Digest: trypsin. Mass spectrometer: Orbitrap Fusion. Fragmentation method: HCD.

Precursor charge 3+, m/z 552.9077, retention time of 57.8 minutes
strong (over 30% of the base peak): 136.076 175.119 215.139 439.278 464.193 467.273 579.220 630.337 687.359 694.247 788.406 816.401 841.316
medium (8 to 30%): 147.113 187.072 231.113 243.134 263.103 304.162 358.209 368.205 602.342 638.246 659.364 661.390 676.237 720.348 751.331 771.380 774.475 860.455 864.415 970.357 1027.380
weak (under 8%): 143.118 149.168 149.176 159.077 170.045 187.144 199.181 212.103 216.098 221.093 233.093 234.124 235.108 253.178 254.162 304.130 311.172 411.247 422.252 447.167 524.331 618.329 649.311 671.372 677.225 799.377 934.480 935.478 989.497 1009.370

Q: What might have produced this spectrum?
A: {"RPNVYGEFDDC[+57.0215]ER": 0.99}

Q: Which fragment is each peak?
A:
y1	175.119
y2	304.162
y3	464.193
y4	579.220
y5	694.247
y6	841.316
y7	970.357
y8	1027.380
b2	254.162
b3	368.205
b4	467.273
b5	630.337
b6	687.359
b7	816.401
y3-NH3	447.167
y5-H2O	676.237
y5-NH3	677.225
y8-H2O	1009.370
b7-NH3	799.377
a4	439.278
a5	602.342
a6	659.364
a7	788.406
int(GE-CO)	159.077
int(GE)	187.072
int(PN)	212.103
int(YG)	221.093
int(FD-CO)	235.108
int(FD)	263.103
int(PNV)	311.172
imm. Y	136.076

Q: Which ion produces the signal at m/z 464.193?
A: The peak at m/z 464.193 belongs to y3, i.e. the last 3 residues (CER), charge 1+.